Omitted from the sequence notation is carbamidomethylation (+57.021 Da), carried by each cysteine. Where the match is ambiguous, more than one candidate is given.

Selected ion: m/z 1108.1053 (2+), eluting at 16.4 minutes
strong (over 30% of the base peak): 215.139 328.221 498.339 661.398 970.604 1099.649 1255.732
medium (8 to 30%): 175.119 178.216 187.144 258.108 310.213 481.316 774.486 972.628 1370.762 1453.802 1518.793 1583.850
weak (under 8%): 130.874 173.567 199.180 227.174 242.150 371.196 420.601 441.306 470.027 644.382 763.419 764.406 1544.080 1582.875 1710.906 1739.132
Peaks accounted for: 175.119 [y1], 498.339 [y4], 661.398 [y5], 774.486 [y6], 970.604 [y8], 1099.649 [y9], 1255.732 [y11], 1370.762 [y12], 215.139 [b2], 328.221 [b3], 441.306 [b4], 481.316 [y4-17], 644.382 [y5-17], 1453.802 [y13-64], 1710.906 [y15-64], 310.213 [b3-18], 187.144 [a2], 199.180 [int LI-28], 227.174 [int LI], 242.150 [int IQ], 258.108 [int QE]
Peptide matches:
1. TLIIQEM[+15.9949]DGVEPVLYPLLR | almost certain, 99%
Modified residues: oxidation on M7
Formula: C101H167N23O30S
Mass error: -0.4 ppm
Matched intensity: 87%
Cleavages seen: 11 of 18
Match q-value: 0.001
Neutral mass: 2214.196 Da

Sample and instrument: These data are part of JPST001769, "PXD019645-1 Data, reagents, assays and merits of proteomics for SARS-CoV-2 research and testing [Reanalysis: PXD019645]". The protein sample was treated with trypsin for digestion. Note that the instrument was Orbitrap Fusion Lumos.